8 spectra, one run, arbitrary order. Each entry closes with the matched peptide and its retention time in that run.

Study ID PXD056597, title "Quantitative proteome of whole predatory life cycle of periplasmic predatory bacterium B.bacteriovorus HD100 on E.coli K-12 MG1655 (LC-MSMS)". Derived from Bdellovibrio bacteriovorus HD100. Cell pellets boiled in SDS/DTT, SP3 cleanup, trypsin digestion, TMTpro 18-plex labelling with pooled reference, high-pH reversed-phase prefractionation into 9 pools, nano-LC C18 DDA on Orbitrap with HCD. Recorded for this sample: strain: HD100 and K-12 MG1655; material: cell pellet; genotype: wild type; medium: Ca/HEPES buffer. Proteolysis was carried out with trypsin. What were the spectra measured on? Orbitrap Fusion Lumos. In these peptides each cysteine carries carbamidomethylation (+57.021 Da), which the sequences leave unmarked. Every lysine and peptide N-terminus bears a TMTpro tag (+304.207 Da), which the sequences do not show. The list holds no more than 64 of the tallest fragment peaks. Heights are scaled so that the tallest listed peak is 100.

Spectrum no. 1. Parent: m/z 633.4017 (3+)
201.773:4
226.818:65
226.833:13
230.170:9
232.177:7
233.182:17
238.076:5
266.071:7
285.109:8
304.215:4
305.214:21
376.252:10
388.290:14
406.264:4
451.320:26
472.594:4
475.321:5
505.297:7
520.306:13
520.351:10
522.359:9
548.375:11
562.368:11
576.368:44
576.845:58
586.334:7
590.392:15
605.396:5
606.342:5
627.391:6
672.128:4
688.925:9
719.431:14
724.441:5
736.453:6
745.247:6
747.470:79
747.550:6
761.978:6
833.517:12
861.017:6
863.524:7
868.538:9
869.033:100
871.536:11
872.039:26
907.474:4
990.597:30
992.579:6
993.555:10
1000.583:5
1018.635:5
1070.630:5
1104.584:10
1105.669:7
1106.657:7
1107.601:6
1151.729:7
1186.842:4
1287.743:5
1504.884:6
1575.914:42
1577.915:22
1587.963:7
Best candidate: AETLKPQAK
Est. probability: 99%
Annotation:
* 305.214 = cleaved tag
* 376.252 = b1
* 451.320 = y1
* 505.297 = b2
* 522.359 = y2
* 576.368 = b5++
* 590.392 = y5++
* 606.342 = b3
* 688.925 = b7++
* 719.431 = b4
* 724.441 = b8++
* 747.470 = y4
* 761.978 = y8++
* 1151.729 = b5
Elution time: 49.0 minutes

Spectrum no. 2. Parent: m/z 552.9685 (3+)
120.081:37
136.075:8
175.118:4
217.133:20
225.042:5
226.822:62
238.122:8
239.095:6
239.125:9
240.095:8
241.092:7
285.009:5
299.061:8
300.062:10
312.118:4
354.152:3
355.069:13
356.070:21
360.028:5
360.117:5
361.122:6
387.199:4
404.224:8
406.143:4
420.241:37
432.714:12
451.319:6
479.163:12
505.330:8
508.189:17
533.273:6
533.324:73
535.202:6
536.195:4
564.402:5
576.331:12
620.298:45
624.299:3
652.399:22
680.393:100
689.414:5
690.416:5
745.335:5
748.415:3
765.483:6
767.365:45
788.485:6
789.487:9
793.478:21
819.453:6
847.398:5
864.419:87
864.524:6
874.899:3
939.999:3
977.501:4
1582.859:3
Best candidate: DLFLPFSEQTR
Est. probability: 99%
Annotation:
* 120.081 = immonium F
* 175.118 = y1
* 387.199 = y3-NH3
* 404.224 = y3
* 420.241 = b1
* 432.714 = y7++
* 505.330 = a2
* 533.324 = b2
* 620.298 = y5
* 652.399 = a3
* 680.393 = b3
* 765.483 = a4
* 767.365 = y6
* 793.478 = b4
* 847.398 = y7-NH3
* 864.419 = y7
* 977.501 = y8
Elution time: 84.5 minutes

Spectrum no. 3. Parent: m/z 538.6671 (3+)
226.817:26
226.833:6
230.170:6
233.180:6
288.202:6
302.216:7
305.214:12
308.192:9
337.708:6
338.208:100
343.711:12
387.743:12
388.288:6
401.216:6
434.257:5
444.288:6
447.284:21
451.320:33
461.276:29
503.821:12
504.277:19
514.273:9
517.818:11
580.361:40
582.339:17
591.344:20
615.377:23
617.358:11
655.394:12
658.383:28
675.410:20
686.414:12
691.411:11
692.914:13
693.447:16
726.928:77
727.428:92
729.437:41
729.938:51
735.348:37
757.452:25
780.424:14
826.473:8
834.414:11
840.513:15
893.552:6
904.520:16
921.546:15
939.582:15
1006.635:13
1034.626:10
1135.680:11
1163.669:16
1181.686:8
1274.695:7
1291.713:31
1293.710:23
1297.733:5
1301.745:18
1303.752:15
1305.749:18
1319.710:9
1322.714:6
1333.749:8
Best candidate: RVDVFIEK
Est. probability: 99%
Annotation:
* 305.214 = cleaved tag
* 338.208 = b3++
* 387.743 = b4++
* 451.320 = y1
* 461.276 = b5++
* 517.818 = b6++
* 580.361 = y2
* 582.339 = b7++
* 658.383 = b3-NH3
* 675.410 = b3
* 693.447 = y3
* 757.452 = b4-NH3
* 840.513 = y4
* 893.552 = a5
* 904.520 = b5-NH3
* 921.546 = b5
* 939.582 = y5
* 1006.635 = a6
* 1034.626 = b6
* 1135.680 = a7
* 1163.669 = b7
Likely interfering peptide: EADDVYISELR (3+, m/z 538.62): y2 288.202, y4 504.277, y5 617.358, b4 735.348, y6 780.424, b5 834.414
Elution time: 63.4 minutes

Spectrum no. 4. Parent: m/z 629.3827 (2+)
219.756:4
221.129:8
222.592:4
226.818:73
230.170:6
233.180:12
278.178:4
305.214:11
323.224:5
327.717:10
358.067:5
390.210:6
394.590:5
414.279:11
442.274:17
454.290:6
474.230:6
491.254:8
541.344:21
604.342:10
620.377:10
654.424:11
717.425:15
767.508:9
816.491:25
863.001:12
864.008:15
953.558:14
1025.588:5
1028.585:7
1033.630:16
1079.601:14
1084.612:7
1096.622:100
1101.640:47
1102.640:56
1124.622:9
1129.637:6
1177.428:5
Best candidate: HVLITGASR
Est. probability: 99%
Annotation:
* 305.214 = cleaved tag
* 390.210 = y4
* 414.279 = a1
* 442.274 = b1
* 454.290 = b6-H2O++
* 474.230 = y5-NH3
* 491.254 = y5
* 541.344 = b2
* 604.342 = y6
* 620.377 = precursor-H2O++
* 654.424 = b3
* 717.425 = y7
* 767.508 = b4
* 816.491 = y8
Elution time: 40.3 minutes

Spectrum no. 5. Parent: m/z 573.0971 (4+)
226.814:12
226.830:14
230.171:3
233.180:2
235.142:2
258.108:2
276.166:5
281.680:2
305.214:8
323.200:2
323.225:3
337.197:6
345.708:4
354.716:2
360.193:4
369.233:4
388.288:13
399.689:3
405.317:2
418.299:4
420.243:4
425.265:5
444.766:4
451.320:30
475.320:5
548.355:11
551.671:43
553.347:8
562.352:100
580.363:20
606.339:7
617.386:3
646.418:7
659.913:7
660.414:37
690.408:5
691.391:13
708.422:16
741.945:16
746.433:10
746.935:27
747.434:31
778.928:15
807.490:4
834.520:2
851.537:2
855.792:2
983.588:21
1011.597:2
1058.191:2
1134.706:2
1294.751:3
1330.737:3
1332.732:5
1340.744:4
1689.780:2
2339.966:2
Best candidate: LDGTKPVYVQEK
Est. probability: 98%
Annotation:
* 258.108 = int QE
* 281.680 = y2-H2O++
* 305.214 = cleaved tag
* 345.708 = y3-H2O++
* 354.716 = y3++
* 360.193 = int PVY
* 418.299 = b1
* 451.320 = y1
* 553.347 = b5-H2O++
* 562.352 = b5++
* 580.363 = y2
* 660.414 = b7++
* 690.408 = y3-H2O
* 691.391 = b4
* 708.422 = y3
* 741.945 = b8++
* 807.490 = y4
Elution time: 59.7 minutes

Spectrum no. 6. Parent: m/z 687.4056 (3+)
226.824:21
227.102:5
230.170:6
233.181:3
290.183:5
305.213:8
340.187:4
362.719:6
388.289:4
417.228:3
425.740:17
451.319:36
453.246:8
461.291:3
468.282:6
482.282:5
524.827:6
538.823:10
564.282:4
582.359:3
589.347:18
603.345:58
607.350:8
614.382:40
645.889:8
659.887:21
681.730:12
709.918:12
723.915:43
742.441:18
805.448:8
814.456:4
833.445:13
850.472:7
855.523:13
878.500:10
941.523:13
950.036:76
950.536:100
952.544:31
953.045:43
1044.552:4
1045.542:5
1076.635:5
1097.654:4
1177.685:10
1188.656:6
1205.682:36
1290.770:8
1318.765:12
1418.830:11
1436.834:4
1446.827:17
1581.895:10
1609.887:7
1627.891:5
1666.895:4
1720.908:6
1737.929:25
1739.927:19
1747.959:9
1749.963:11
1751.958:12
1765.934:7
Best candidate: YRPEILEIQYK
Est. probability: 99%
Annotation:
* 227.102 = int PE
* 305.213 = cleaved tag
* 340.187 = int PEI
* 417.228 = b4-NH3++
* 425.740 = b4++
* 451.319 = y1
* 468.282 = b1
* 482.282 = b5++
* 538.823 = b6++
* 603.345 = b7++
* 607.350 = b2-NH3
* 614.382 = y2
* 659.887 = b8++
* 681.730 = precursor-NH3+++
* 709.918 = y9-H2O++
* 723.915 = b9++
* 742.441 = y3
* 805.448 = b10++
* 833.445 = b4-NH3
* 850.472 = b4
* 855.523 = y4
* 1076.635 = b6
* 1097.654 = y6
* 1177.685 = a7
* 1188.656 = b7-NH3
* 1205.682 = b7
* 1290.770 = a8
* 1318.765 = b8
* 1418.830 = y9-H2O
* 1436.834 = y9
* 1446.827 = b9
* 1581.895 = a10
* 1609.887 = b10
Elution time: 70.8 minutes

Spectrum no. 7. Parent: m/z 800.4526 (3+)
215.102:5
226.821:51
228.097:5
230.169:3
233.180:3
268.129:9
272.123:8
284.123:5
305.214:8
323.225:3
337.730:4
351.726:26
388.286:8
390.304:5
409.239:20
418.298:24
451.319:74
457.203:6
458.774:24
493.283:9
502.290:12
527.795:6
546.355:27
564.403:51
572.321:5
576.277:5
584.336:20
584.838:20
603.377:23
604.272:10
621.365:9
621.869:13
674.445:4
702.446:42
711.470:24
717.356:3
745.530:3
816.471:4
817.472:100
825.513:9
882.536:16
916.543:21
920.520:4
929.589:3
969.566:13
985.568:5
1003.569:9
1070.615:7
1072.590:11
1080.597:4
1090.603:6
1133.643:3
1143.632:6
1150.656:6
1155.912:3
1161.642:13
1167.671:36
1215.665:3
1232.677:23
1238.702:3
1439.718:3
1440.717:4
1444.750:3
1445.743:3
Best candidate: IQGVDVSSAAPTSGNFLK
Est. probability: 99%
Annotation:
* 215.102 = int VD
* 272.123 = int GVD
* 305.214 = cleaved tag
* 390.304 = a1
* 418.298 = b1
* 451.319 = y1
* 457.203 = int PTSGN
* 546.355 = b2
* 564.403 = y2
* 584.336 = y8++
* 584.838 = y8++ isotope
* 603.377 = b3
* 604.272 = int PTSGNF
* 702.446 = b4
* 711.470 = y3
* 817.472 = b5
* 825.513 = y4
* 882.536 = y5
* 916.543 = b6
* 969.566 = y6
* 985.568 = b7-H2O
* 1003.569 = b7
* 1070.615 = y7
* 1072.590 = b8-H2O
* 1090.603 = b8
* 1133.643 = a9
* 1143.632 = b9-H2O
* 1161.642 = b9
* 1167.671 = y8
* 1232.677 = b10
* 1238.702 = y9
Elution time: 74.4 minutes

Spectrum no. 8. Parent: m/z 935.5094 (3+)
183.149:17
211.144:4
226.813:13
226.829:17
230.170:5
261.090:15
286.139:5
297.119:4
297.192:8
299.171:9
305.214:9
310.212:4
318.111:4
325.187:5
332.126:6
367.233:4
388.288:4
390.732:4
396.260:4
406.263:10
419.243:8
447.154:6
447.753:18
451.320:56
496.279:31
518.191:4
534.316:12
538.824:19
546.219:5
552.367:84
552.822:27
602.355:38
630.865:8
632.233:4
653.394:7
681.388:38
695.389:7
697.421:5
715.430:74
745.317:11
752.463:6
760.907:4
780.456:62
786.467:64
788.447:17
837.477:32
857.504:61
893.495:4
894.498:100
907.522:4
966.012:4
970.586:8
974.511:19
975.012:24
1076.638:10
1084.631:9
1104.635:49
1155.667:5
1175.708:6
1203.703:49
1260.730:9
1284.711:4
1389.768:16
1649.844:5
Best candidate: TQFVGGPIVGEMEANLAAYTK
Est. probability: 99%
Annotation:
* 183.149 = int PI-CO
* 211.144 = int PI
* 261.090 = int EM
* 286.139 = int VGE
* 299.171 = int ANL
* 305.214 = cleaved tag
* 310.212 = int PIV
* 318.111 = int GEM
* 325.187 = int GGPI
* 332.126 = int MEA
* 367.233 = int GPIV
* 406.263 = b1
* 447.154 = int GEME
* 451.320 = y1
* 496.279 = int PIVGE
* 534.316 = b2
* 552.367 = y2
* 653.394 = a3
* 681.388 = b3
* 697.421 = y3-H2O
* 715.430 = y3
* 752.463 = a4
* 780.456 = b4
* 786.467 = y4
* 837.477 = b5
* 857.504 = y5
* 894.498 = b6
* 970.586 = y6
* 1076.638 = a8
* 1084.631 = y7
* 1104.635 = b8
* 1155.667 = y8
* 1175.708 = a9
* 1203.703 = b9
* 1260.730 = b10
* 1284.711 = y9
* 1389.768 = b11
* 1649.844 = b13
Elution time: 91.0 minutes